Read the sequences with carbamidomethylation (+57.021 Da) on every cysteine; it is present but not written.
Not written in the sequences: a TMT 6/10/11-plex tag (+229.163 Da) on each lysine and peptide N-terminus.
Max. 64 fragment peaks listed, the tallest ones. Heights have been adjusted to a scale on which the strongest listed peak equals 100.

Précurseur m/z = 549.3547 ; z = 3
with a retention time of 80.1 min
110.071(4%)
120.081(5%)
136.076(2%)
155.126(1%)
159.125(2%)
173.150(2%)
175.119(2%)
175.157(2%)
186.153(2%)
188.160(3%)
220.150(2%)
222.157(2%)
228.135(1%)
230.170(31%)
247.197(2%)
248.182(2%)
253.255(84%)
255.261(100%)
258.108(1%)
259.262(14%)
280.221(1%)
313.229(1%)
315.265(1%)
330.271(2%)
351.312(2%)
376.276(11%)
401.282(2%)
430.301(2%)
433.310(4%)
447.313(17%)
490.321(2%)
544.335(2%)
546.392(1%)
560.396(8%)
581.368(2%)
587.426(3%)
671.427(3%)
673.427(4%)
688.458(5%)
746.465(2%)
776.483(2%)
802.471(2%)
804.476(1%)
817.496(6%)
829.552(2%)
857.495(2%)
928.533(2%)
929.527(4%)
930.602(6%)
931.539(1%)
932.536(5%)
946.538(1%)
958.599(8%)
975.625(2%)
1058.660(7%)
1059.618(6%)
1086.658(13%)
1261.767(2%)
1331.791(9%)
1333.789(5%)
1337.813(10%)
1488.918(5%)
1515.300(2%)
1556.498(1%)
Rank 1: KLEEQIAK, firm, 99%
Modifications: only the fixed ones | Chemical formula: C66[13C]12H135N14[15N]3O20 | Calculated mass: 1645.0383 Da | Precursor mass error: +2.4 ppm | Share of listed intensity explained: 29% | Source protein: Superoxide dismutase, Cu-Zn family (MGAL_10B006249, A0A8B6H5V4) | Protein positions: 57-64 | Protein's organism: Mytilus galloprovincialis
Ion assignments:
* 230.17 = intact tag
* 447.31 = y2
* 1086.66 = b5
* 376.28 = y1
* 560.40 = y3
* 958.60 = b4
* 1058.66 = a5
* 930.60 = a4
* 1059.62 = y7
* 817.50 = y5
* 688.46 = y4
* 587.43 = b1
* 671.43 = y4-NH3
* 829.55 = b3
* 928.53 = y6-H2O
* 946.54 = y6

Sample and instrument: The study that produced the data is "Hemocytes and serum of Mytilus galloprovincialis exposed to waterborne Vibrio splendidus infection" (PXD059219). The specimen is from Mytilus galloprovincialis. The sample: run type: fraction series; material: hemocytes; tmt mix: 5 control and 5 Vibrio splendidus infected pools; fraction: high pH fraction 5. For digestion, trypsin was used. Instrument: LTQ Orbitrap Elite.